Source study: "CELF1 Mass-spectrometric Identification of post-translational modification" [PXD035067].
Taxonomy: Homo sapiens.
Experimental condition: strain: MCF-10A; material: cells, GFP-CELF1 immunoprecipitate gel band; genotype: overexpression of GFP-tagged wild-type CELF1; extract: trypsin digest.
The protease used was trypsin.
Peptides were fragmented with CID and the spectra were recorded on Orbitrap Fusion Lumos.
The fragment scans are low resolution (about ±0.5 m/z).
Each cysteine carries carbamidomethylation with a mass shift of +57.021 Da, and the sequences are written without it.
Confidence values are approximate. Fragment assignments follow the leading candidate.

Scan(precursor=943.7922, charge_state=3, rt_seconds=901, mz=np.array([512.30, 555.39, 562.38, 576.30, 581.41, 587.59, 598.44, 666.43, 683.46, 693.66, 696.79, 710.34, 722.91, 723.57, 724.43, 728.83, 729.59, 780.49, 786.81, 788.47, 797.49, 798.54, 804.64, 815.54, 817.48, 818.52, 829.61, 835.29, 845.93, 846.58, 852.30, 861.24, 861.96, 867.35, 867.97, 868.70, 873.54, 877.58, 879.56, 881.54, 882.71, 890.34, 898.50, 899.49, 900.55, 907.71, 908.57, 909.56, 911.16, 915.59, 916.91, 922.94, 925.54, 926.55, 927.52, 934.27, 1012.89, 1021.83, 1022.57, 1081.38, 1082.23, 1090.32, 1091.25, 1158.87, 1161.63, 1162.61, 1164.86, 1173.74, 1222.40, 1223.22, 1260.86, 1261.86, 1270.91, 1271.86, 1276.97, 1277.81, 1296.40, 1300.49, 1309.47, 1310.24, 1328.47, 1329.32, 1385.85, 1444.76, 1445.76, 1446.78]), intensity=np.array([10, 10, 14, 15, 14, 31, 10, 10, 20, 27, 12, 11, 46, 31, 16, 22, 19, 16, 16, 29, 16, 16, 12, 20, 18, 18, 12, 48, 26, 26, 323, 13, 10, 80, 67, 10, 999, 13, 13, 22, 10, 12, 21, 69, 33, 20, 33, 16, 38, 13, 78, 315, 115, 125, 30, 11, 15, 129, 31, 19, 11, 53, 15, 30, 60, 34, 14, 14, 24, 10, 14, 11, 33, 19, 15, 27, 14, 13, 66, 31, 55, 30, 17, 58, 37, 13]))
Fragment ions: 1161.63 = y10 | 1444.76 = y13 +PAD | 722.91 = y13(2+) | 852.30 = y15(2+) +MK | 1021.83 = y18(2+) +PIQ | 1090.32 = y19(2+) +H | 1158.87 = y20(2+) +H | 873.54 = y23(3+) +PGM[Oxidation] | 788.47 = b7 | 1270.91 = b23(2+) | 867.35 = b8-H2O or y23-H2O(3+) | 1162.61 = y10 M+1 | 1445.76 = y13 M+1
First choice: VLPGM[Oxidation]HHPIQMKPADSEKNNAVEDR
Estimated probability: 0.98
Elemental formula: C119H193N37O39S2; Calculated mass: 2828.3698 Da; Precursor error: -5.3 ppm; From protein: CUGBP Elav-like family member 1 (CELF1, Q92879); Order taken from the database: V1-L2, P3-M5, P8-Q10, M11-K12, P13-D15, S16-E23, D24-R25